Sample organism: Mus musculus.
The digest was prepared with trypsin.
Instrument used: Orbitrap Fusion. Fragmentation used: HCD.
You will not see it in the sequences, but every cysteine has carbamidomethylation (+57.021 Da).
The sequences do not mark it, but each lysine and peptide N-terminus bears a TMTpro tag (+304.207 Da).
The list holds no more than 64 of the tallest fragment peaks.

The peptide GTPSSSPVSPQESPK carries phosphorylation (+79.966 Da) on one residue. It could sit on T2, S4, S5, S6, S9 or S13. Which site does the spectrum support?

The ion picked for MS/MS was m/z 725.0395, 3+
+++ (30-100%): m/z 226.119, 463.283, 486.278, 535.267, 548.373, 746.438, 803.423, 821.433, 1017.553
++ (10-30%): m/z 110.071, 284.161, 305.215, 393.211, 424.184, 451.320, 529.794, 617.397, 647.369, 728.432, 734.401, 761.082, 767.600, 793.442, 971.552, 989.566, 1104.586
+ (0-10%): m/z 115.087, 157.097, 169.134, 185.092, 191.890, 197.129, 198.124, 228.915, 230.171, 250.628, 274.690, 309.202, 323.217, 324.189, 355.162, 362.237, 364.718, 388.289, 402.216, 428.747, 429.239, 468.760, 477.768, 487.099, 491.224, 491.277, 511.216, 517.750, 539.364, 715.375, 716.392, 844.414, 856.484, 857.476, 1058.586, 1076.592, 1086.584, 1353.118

The modification resides on S13; written in full, GTPSSSPVSPQES[+79.9663]PK. S13 fits y6++ at 535.267, y3 at 715.375 and b9 at 1104.586; the alternative, S9, fails to. Fits S13, not S6: y6++ at 535.267, b6 at 821.433 and b8 at 1017.553. Checked against y6++ at 535.267, b6 at 821.433 and b8 at 1017.553: S13 fits, no fit for S5.

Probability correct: 99%
Fragment matches: y2 = 548.37 | b6 = 821.43 | b2 = 463.28 | y6-H3PO4++ = 486.28 | y6++ = 535.27 | b6-H2O = 803.42 | internal PQ = 226.12 | b8 = 1017.55 | y4-H3PO4 = 746.44 | y1 = 451.32 | b9 = 1104.59 | b5 = 734.40 | y6-H3PO4 = 971.55 | y3-H3PO4 = 617.40 | internal SPV = 284.16 | b4 = 647.37 | y7-H3PO4++ = 529.79 | a8 = 989.57 | whole tag = 305.22 | a6 = 793.44 | internal PV-CO = 169.13 | internal PQE = 355.16 | y7-H3PO4 = 1058.59 | a9 = 1076.59 | y3 = 715.38 | y2++ = 274.69 | internal PS-CO = 157.10 | y4 = 844.41 | b5-H2O = 716.39 | internal PS = 185.09 | internal PV = 197.13 | internal PQ-CO = 198.12 | b9-H2O = 1086.58 | b1 = 362.24 | y3-H3PO4++ = 309.20